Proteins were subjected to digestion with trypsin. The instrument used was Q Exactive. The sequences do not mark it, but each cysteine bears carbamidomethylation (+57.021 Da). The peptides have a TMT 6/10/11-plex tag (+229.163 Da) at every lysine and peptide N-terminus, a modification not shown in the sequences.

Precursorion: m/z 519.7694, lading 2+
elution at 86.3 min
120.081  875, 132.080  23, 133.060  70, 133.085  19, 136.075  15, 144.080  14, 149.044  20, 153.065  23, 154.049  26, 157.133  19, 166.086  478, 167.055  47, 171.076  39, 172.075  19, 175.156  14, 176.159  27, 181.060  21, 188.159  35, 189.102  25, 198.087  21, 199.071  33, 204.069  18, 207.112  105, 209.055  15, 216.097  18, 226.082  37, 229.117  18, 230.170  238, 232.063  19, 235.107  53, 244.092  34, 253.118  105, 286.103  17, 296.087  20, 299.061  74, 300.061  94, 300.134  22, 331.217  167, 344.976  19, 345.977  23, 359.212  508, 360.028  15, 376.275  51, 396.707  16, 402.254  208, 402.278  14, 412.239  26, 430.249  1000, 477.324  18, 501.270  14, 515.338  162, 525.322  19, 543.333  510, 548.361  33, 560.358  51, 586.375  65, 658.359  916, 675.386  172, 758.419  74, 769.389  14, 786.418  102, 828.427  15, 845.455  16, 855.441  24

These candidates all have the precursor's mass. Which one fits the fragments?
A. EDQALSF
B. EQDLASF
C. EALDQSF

EALDQSF, listed as C. Matched ions (b and y): 4 for A, 4 for B and 7 for C.

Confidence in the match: 0.99
Annotation: imm(F) = 120.081, y1 = 166.086, int QS-H2O = 198.087, int QS = 216.097, int LD = 229.117, tag ion = 230.170, y2-H2O = 235.107, int DQ = 244.092, y2 = 253.118, a1 = 331.217, b1 = 359.212, a2 = 402.254, b2-H2O = 412.239, b2 = 430.249, a3 = 515.338, b3-H2O = 525.322, b3 = 543.333, b4 = 658.359, a5 = 758.419, b5-NH3 = 769.389, b5 = 786.418, b6-H2O = 855.441